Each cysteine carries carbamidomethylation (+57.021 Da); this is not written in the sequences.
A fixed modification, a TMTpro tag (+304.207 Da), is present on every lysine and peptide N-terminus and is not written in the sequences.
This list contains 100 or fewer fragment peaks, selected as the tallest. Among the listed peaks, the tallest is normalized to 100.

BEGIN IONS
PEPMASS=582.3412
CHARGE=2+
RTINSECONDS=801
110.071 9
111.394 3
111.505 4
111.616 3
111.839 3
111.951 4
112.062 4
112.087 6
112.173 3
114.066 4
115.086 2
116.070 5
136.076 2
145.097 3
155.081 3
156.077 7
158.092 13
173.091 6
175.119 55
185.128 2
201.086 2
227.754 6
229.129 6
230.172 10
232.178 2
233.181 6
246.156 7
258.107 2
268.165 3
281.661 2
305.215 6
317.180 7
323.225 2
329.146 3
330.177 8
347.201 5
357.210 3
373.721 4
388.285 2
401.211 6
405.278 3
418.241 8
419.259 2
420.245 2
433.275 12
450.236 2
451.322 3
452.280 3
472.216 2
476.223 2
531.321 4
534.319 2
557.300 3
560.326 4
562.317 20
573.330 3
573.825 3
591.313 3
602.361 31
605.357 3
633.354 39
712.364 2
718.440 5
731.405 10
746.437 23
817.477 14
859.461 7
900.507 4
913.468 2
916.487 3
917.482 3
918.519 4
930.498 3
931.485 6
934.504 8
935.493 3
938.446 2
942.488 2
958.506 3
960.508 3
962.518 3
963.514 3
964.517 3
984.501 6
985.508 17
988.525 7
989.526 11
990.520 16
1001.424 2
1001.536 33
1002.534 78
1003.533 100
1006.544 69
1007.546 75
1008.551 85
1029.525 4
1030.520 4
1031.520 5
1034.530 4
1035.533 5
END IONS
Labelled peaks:
| m/z | ion |
|---|---|
| 112.087 | Imm-R-NH3 |
| 158.092 | y1-NH3+ |
| 175.119 | y1+ |
| 229.129 | y2-NH3+ |
| 246.156 | y2+ |
| 305.215 | whole tag |
| 330.177 | y3-NH3+ |
| 347.201 | y3+ |
| 401.211 | y4-NH3+ |
| 405.278 | a1+ |
| 418.241 | y4+ |
| 433.275 | b1+ |
| 531.321 | y5+ |
| 534.319 | a2+ |
| 562.317 | b2+ |
| 573.330 | p-H2O++ |
| 573.825 | p-NH3++ |
| 602.361 | y6+ |
| 605.357 | a3+ |
| 633.354 | b3+ |
| 718.440 | a4+ |
| 731.405 | y7+ |
| 746.437 | b4+ |
| 817.477 | b5+ |
| 900.507 | b6-H2O+ |
| 918.519 | b6+ |
Proposed peptide: QEAIATAR (0.99)
Modified residues: only the fixed ones
Elemental formula: C43[13C]7H87N13[15N]2O16
Monoisotopic mass: 1162.6631 Da
Mass error: +4.1 ppm
Matched intensity: 29%
Protein match: 2-(3-amino-3-carboxypropyl)histidine synthase subunit 1 (DPH1, Q9BZG8)
Species: Homo sapiens
Neutral mass: 1162.668 Da
Order not fixed by the main ion series: none

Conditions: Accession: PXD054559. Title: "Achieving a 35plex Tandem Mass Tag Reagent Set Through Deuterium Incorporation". Sample from Homo sapiens. Cell lysis in 8 M urea/EPPS, reduction (TCEP), alkylation (iodoacetamide), chloroform-methanol precipitation, Lys-C/trypsin digestion, TMTpro/TMTproD labelling with bridge channel, pooling, Sep-Pak desalting; Orbitrap Exploris 480 / Eclipse LC-MS/MS. The sample: material: cells. Proteolytic enzyme: trypsin. Dissociation method: HCD.